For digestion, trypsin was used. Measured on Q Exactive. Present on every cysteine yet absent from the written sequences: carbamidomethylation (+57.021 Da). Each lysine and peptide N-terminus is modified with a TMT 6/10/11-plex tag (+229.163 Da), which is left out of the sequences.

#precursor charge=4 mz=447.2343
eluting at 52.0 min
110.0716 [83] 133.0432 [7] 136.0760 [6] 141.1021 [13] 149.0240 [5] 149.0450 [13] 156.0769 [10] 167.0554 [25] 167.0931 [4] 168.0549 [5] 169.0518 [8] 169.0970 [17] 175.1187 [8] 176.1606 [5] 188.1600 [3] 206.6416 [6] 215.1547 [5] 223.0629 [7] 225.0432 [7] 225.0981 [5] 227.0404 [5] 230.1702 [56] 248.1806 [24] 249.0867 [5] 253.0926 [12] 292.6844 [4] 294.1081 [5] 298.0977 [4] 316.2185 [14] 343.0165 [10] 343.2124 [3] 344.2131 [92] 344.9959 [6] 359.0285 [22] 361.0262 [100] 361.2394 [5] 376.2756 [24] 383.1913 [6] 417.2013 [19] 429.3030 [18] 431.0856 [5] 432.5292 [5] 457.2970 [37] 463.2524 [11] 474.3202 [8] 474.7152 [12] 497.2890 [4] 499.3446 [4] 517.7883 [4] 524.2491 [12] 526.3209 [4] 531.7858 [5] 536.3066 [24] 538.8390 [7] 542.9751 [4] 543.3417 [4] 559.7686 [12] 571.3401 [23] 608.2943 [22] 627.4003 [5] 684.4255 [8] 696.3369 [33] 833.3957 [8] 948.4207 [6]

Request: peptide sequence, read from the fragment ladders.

The precursor is at m/z 447.2343, its charge is 4+, and its neutral mass is 1784.908 Da.

y ladder (C-terminus first), start = water + proton (19.018):
y1 376.2756: +357.2578 = K(+229.16)
y2 536.3066: +160.0310 = C(+57.02)
y3 696.3369: +160.0303 = C(+57.02)
y4 833.3957: +137.0588 = H
y5 948.4207: +115.0250 = D
Last y ion to MH+: 837.49 = an unassigned stretch

b ions: N-terminus first, starting mass one proton (1.007):
b1 344.2131: +343.2058 = N with the terminal +229.16
b2 457.2970: +113.0839 = L/I
b3 571.3401: +114.0431 = N

Across the two ladders, b 571.3401 to the complement of y 948.4207: 267.16 = an unassigned stretch

The steps fix NLN{267.16}DHCCK, where a mass stands for residues that they leave open. Mass does not tell L from I, so L stands for either.

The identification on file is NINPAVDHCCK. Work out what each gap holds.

267.16 = PAV (calculated 267.158)
Calculated mass 1784.907 Da; observed 1784.908 Da.

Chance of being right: 0.99
Assigned peaks: 344.21 b1+; 110.07 immonium H; 230.17 intact tag; 457.30 b2+; 696.34 y3+; 376.28 y1+; 536.31 y2+; 571.34 b3+; 608.29 y8++; 417.20 y4++; 429.30 a2+; 169.10 int. PA; 316.22 a1+; 141.10 int. PA-CO; 253.09 int. DH; 559.77 y7++; 524.25 y6++; 474.72 y5++; 833.40 y4+; 133.04 immonium C(cam); 948.42 y5+; 383.19 int. PAVD; 225.10 int. DH-CO; 543.34 a3+; 298.10 int. HC